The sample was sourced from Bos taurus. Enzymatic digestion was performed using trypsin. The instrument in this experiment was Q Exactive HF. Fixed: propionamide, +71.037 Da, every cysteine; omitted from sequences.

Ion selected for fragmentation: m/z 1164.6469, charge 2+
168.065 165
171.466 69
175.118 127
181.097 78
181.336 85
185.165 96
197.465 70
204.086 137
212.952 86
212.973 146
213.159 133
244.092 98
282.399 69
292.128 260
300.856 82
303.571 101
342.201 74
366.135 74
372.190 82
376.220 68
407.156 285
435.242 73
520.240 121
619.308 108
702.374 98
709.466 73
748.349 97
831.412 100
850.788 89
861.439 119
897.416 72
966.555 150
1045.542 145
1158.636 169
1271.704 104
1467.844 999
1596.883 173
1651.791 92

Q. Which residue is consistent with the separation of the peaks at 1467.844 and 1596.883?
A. Taking the difference yields 129.039, in agreement with glutamate (E), residue mass 129.043.

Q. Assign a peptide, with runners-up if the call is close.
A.
- IVYQDLEPVILTIEEAIQNK - 0.90

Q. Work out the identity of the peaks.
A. 185.165 -> a2; 213.159 -> b2; 244.092 -> int(QD); 292.128 -> int(YQ); 372.190 -> y3-NH3; 376.220 -> b3; 407.156 -> int(YQD); 520.240 -> int(YQDL); 619.308 -> b5; 702.374 -> y6; 831.412 -> y7; 861.439 -> b7; 1045.542 -> y9; 1158.636 -> y10; 1271.704 -> y11; 1467.844 -> y13; 1596.883 -> y14

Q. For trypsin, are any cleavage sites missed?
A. There are none.

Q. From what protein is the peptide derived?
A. Aldehyde oxidase 1 (AOX1, P48034), residues 696 to 715.